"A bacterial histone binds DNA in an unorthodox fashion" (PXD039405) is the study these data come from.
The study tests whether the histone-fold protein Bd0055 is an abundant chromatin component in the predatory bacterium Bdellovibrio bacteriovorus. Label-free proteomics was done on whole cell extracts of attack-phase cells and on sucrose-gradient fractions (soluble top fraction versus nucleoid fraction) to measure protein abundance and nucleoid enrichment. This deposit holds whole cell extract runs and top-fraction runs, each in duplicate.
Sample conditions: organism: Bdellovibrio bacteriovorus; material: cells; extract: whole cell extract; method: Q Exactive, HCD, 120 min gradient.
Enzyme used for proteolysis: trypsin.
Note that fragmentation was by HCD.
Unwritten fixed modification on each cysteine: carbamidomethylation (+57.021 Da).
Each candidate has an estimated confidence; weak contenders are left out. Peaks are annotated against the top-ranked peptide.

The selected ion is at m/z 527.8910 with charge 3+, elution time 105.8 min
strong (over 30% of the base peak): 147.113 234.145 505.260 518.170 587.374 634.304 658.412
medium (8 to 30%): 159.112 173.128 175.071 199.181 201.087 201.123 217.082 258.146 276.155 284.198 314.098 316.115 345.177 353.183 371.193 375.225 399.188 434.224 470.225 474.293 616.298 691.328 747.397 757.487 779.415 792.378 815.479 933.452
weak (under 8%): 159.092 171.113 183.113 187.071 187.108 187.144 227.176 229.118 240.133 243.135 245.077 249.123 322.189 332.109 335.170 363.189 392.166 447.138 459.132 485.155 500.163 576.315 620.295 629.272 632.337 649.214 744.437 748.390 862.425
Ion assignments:
m/z 505.260: y5+
m/z 634.304: y6+
m/z 234.145: y2+
m/z 518.170: b5+
m/z 147.113: y1+
m/z 434.224: y4+
m/z 175.071: a2+
m/z 345.177: y3-H2O+
m/z 616.298: y6-H2O+
m/z 933.452: y9+
m/z 314.098: b3-H2O+
m/z 747.397: y7+
m/z 316.115: int(EDA)
m/z 862.425: y8+
m/z 500.163: b5-H2O+
m/z 363.189: y3+
m/z 649.214: b6+
m/z 332.109: b3+
m/z 447.138: b4+
Possible identities: {"DSEDAMADLEAAESK": "near certain"}
Modifications: none | Theoretical neutral mass: 1580.6512 Da | Explained intensity: 38% | Bond coverage: 12 of 14 | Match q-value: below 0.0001 | From protein: Type 2 DNA topoisomerase 6 subunit B (top6B, Q6MJB6) | Location: 516-530 | Species: Bdellovibrio bacteriovorus | Precursor neutral mass: 1580.651 Da